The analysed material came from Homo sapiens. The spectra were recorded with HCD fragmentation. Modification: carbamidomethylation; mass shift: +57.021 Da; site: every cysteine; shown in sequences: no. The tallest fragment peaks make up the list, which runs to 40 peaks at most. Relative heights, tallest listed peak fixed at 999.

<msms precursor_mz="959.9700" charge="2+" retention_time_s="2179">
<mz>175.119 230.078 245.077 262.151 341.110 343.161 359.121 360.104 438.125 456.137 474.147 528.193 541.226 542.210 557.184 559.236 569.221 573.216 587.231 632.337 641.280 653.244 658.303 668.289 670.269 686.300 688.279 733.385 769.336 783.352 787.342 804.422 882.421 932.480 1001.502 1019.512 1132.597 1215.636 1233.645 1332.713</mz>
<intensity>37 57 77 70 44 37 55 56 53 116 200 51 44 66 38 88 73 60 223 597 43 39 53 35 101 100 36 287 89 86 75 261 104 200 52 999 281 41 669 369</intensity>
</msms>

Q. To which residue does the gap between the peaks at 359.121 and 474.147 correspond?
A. The gap is 115.026, which matches aspartate (D), residue mass 115.027.

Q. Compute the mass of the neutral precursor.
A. First m/z − 1.00728, then × 2: 1917.925 Da.

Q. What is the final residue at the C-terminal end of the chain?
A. R = arginine.

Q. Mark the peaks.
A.
175.119	y_1 +R
262.151	y_2 +S
632.337	y_6
733.385	y_7 +T
804.422	y_8 +A
932.480	y_9 +Q
1019.512	y_10 +S
1132.597	y_11 +I
1233.645	y_12 +T
1332.713	y_13 +V
230.078	b_3 +GGD
359.121	b_4 +E
474.147	b_5 +D
587.231	b_6 +I
686.300	b_7 +V
787.342	b_8 +T
1001.502	y_10-H2O
1215.636	y_12-H2O
341.110	b_4-H2O
456.137	b_5-H2O
569.221	b_6-H2O
668.289	b_7-H2O
769.336	b_8-H2O
882.421	b_9-H2O
559.236	a_6
658.303	a_7
245.077	int(DE)
360.104	int(DED)

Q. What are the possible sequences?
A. GGDEDIVTISQATPSSVSR
ID confidence: almost certain, 99%

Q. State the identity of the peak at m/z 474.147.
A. The ion observed at m/z 474.147 is b_5. It represents the first 5 residues (GGDED), charge 1+.

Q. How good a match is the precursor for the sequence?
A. Referenced to the computed m/z of 959.9713, the error is -1.3 ppm.

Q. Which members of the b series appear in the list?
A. b3, b4, b5, b6, b7 and b8.